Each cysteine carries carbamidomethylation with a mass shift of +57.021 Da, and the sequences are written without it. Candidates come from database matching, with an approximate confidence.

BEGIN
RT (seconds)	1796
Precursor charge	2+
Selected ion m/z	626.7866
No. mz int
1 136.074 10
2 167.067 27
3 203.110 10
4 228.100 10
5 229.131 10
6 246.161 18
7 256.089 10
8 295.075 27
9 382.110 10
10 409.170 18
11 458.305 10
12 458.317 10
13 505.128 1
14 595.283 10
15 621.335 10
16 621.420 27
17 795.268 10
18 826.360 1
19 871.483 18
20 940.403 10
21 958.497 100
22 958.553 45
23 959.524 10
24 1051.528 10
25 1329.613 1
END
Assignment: M(ox)M(ox)SSYYLVAR
Match probability: 0.90
Elemental formula: C54H85N13O17S2
Mass error: -3.3 ppm
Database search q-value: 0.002
Observed mass: 1251.559 Da
Order not shown by the fragments: S4-Y6, L7-V8, A9-R10
Fragment matches:
- y(2), 246.161
- y(4), 458.305
- y(7), 871.483
- y(8), 958.497
- b(2), 295.075
- b(3), 382.110
- b(6), 795.268
- y(2)-NH3, 229.131
- Y immonium, 136.074

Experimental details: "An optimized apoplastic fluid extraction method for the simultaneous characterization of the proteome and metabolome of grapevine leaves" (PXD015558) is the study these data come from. Organism: Vitis vinifera. Sample conditions: material: leaf apoplastic fluid; extract: apoplastic proteins, methanol/ammonium acetate precipitated, in-gel trypsin digest. Proteins were subjected to digestion with trypsin. What were the spectra measured on? TripleTOF 6600.